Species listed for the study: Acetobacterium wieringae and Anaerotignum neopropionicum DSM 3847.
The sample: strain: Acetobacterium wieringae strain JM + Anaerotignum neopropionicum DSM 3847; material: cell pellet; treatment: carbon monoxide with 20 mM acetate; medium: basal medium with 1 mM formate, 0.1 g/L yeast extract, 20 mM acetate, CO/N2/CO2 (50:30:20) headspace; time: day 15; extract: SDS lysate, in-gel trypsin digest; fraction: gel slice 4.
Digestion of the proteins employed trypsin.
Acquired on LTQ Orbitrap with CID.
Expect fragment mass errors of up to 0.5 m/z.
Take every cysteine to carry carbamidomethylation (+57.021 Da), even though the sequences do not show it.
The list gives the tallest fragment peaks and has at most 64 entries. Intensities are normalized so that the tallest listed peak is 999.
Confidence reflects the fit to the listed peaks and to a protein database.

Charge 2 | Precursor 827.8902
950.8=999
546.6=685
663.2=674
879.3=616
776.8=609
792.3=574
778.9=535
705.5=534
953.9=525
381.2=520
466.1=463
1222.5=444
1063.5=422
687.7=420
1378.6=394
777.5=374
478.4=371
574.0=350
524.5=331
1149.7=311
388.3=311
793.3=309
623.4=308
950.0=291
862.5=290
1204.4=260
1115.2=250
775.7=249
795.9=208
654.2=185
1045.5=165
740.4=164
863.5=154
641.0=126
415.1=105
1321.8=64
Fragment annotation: 546.6: y5, 792.3: y7 +MD, 879.3: y8 +S, 1063.5: y10 +LA, 1378.6: y13 +DSL, 705.5: b6, 1222.5: b11, 415.1: y4-H2O, 862.5: y8-NH3, 1045.5: y10-H2O, 1204.4: b11-H2O, 793.3: y7 isotope
Match: M[Oxidation]EDSLLASMDIATNK
How sure: 0.99
Molecular formula: C67H115N17O27S2; Error: +4.2 ppm; Explained intensity: 35%; Bond coverage: 7 of 14; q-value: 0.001; Order not fixed by the main ion series: M1-E2, D3-L5, M9-D10, A12-K15